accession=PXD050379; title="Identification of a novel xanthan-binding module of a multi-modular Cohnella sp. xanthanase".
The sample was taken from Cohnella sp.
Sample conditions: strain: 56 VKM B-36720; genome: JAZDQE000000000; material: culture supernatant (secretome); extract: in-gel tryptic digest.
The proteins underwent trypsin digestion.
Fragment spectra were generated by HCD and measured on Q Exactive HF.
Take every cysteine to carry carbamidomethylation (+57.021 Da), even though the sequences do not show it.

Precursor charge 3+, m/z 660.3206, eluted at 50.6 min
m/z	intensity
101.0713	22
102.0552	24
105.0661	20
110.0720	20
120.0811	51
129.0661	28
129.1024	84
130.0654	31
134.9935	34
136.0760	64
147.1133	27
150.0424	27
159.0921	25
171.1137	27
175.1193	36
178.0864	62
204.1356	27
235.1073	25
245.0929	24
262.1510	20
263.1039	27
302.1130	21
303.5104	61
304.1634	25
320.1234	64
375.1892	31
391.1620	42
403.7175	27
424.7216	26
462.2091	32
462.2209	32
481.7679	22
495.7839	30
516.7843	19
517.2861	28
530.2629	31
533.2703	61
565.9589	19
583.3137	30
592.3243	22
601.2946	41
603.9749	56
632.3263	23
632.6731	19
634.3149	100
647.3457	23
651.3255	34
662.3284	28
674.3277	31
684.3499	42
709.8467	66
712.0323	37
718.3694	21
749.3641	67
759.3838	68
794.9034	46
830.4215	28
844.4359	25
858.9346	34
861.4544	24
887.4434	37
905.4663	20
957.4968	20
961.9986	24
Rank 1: (+42.01)-YGGAAVAFDQIDKAPEER, 0.90
Mods: acetylation on the N-terminus
Monoisotopic mass: 1977.9432 Da
Precursor error: -1.6 ppm
Matched intensity: 40%
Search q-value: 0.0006
From protein: Elongation factor Tu (tuf, A0ABT6T976)
Stretches of unproven order: F8-Q10, I11-K13, P15-E16
What each peak is: y1 175.1193, y2 304.1634, y4 530.2629, y5 601.2946, y8 957.4968, y11(2+) 674.3277, y12(2+) 709.8467, y13(2+) 759.3838, y14(2+) 794.9034, y15(2+) 830.4215, y16(2+) 858.9346, y17(2+) 887.4434, b2 263.1039, b3 320.1234, b4 391.1620, b2-H2O 245.0929, b3-H2O 302.1130, a1 178.0864, a2 235.1073, immonium Q 101.0713, immonium E 102.0552, immonium F 120.0811, immonium Y 136.0760